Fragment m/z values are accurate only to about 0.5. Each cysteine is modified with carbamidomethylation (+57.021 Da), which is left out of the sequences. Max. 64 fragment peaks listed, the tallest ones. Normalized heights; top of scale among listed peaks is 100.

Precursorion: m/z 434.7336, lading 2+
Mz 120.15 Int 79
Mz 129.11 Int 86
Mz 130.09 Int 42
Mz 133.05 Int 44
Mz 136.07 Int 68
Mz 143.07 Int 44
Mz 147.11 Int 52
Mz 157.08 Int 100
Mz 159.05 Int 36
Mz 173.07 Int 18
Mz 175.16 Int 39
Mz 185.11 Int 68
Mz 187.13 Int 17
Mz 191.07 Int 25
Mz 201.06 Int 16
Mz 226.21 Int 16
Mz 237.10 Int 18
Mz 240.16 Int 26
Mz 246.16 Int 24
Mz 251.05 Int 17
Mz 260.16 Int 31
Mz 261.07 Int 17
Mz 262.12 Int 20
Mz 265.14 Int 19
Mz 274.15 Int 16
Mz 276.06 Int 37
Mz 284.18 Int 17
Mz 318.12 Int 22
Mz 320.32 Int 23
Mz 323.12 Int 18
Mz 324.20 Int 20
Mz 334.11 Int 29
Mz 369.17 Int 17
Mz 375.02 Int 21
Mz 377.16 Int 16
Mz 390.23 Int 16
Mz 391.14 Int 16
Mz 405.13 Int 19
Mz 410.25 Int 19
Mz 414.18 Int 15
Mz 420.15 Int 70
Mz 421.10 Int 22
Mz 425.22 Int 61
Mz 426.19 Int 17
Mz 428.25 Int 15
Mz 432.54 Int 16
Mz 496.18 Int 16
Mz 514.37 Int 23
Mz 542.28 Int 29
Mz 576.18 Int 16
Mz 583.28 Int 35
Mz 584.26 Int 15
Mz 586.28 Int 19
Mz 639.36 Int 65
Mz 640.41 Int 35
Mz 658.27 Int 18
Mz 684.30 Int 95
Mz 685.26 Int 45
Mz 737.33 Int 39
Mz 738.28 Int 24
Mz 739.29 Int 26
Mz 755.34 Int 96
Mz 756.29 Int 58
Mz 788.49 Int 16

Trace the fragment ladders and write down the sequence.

The precursor ion (m/z 434.7336, charge 2+) has a neutral mass of 867.453 Da.

The y series goes from the C-terminus, and its starting value is water plus a proton (19.018):
y1 147.11: +128.09 = K/Q
y2 260.16: +113.05 = L/I
y3 420.15: +159.99 = C(+57.02)
y4 583.28: +163.13 = Y
y5 684.30: +101.02 = T
y6 755.34: +71.04 = A
End of the y ladder to MH+: 113.12 = L/I

Peptide match IATYCIK; calc. mass 867.452 Da. Telling L from I or K from Q takes more than these masses.

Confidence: very high
Fragment matches: 147.11 [y1 +K] | 260.16 [y2 +I] | 420.15 [y3 +C] | 583.28 [y4 +Y] | 684.30 [y5 +T] | 755.34 [y6 +A] | 185.11 [b2 +IA] | 129.11 [y1-H2O] | 157.08 [a2] | 136.07 [imm(Y)] | 421.10 [y3+i] | 584.26 [y4+i] | 685.26 [y5+i] | 756.29 [y6+i]